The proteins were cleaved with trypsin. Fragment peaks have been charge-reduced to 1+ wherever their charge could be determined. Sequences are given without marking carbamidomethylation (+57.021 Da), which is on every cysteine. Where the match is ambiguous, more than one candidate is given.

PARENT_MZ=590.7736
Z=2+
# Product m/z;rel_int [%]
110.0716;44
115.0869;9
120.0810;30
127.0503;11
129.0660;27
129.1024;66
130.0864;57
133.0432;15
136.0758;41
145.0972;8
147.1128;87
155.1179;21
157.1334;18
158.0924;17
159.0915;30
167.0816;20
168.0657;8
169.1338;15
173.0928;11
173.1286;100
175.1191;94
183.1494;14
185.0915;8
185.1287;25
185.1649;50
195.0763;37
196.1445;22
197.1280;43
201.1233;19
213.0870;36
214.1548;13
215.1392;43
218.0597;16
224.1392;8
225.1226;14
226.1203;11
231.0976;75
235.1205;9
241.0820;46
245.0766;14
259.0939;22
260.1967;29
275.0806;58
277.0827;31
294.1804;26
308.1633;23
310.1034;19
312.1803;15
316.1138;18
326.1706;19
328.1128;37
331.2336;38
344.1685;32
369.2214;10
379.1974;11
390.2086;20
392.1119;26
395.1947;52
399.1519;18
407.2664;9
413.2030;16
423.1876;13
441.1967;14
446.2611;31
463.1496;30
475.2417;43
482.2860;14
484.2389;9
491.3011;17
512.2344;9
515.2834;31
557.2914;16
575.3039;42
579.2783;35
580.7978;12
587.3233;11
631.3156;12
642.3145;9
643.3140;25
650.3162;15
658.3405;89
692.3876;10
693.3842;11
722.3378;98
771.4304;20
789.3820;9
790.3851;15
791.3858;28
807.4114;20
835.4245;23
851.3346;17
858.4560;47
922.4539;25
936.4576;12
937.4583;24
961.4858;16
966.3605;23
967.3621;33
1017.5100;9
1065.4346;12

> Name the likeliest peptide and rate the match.
EESIM(ox)EDALK
Confidence: high, 99%

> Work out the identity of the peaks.
y1-H2O 129.1024, y1-NH3 130.0864, y1 147.1128, a2 231.0976, b2-H2O 241.0820, b2 259.0939, y2 260.1967, internal-EDA 316.1138, b3-H2O 328.1128, y3 331.2336, internal-M(ox)ED 392.1119, b4-H2O 441.1967, y4 446.2611, internal-M(ox)EDA 463.1496, y5-H2O 557.2914, y5 575.3039, y6-CH4SO 658.3405, y6 722.3378, y7-CH4SO 771.4304, y7 835.4245, y8-CH4SO 858.4560, y8 922.4539

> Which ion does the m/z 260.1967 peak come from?
For m/z 260.1967, the assignment is y2: the last 2 residues (LK), charge 1+.

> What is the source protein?
Serine palmitoyltransferase 1 (LOC118272563, A0A9R0EEP8, Spodoptera frugiperda), residues 88 to 97; the same sequence is also encoded elsewhere (other genes: 1).